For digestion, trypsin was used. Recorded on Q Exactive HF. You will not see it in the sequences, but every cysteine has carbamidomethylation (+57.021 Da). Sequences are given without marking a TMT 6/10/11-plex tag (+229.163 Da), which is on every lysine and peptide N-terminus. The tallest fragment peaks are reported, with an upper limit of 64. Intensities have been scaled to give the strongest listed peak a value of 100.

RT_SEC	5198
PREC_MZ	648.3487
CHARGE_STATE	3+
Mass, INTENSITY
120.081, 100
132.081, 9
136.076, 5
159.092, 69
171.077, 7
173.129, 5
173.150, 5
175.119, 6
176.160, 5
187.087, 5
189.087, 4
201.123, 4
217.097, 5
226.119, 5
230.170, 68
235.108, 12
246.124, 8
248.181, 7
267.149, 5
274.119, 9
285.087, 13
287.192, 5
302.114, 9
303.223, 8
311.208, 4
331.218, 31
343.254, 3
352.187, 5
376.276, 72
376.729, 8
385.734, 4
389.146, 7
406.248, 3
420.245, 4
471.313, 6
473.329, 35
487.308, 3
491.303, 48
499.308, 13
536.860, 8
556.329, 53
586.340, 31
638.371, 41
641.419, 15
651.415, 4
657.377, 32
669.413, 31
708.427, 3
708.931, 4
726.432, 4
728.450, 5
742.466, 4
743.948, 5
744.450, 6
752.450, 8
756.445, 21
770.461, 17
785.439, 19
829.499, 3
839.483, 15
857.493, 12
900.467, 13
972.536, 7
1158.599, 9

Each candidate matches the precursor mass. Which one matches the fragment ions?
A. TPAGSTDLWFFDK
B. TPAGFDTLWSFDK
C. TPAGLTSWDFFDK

C, which is TPAGLTSWDFFDK.

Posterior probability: 0.99
What each peak is:
- 120.081: F immonium
- 376.276: y1
- 159.092: W immonium
- 230.170: whole tag
- 556.329: b4
- 491.303: y2
- 638.371: y3
- 331.218: b1
- 669.413: b5
- 785.439: y4
- 770.461: b6
- 641.419: a5
- 839.483: b7-H2O
- 499.308: b3
- 900.467: y5
- 857.493: b7
- 274.119: internal SW
- 1158.599: b9
- 302.114: internal WD
- 246.124: internal SW-CO
- 303.223: a1
- 752.450: b6-H2O
- 171.077: internal TS-H2O
- 389.146: internal SWD
- 471.313: a3
- 226.119: internal PAG
- 189.087: internal TS
- 742.466: a6
- 829.499: a7